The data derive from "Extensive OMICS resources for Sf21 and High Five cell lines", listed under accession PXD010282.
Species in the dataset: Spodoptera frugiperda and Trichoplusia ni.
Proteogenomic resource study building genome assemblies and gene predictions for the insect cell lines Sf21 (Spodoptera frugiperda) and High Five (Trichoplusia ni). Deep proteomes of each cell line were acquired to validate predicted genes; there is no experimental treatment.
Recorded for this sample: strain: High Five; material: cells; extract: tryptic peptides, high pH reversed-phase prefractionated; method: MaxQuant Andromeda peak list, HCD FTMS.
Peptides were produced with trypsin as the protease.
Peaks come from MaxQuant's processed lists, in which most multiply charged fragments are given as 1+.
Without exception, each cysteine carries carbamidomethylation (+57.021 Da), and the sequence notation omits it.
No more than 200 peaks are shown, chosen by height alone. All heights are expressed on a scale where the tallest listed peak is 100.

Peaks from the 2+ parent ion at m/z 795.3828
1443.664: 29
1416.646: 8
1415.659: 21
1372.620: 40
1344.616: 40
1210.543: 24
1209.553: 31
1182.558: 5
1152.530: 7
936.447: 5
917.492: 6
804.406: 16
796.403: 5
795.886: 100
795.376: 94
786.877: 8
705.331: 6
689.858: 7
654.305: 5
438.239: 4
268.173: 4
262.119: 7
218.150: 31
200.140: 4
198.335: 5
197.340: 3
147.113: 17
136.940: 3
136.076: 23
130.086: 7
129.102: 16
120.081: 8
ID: FNLFREESEGYAK - 0.99
Mods: none
Elemental formula: C72H104N18O23
Calculated mass: 1588.7522 Da
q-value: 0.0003
Protein: THO complex subunit 2 (LOC113508377, A0A7E5X1X0)
Protein's organism: Trichoplusia ni
Neutral mass: 1588.751 Da
Labelled peaks:
imm. F: 120.081
y1-18: 129.102
y1-17: 130.086
imm. Y: 136.076
y1: 147.113
y2-18: 200.140
y2: 218.150
b2: 262.119
y4: 438.239
y6: 654.305
precursor-17^2: 786.877
b7: 936.447
b9: 1152.530
b10: 1209.553
a11: 1344.616
b11: 1372.620
a12: 1415.659
b12: 1443.664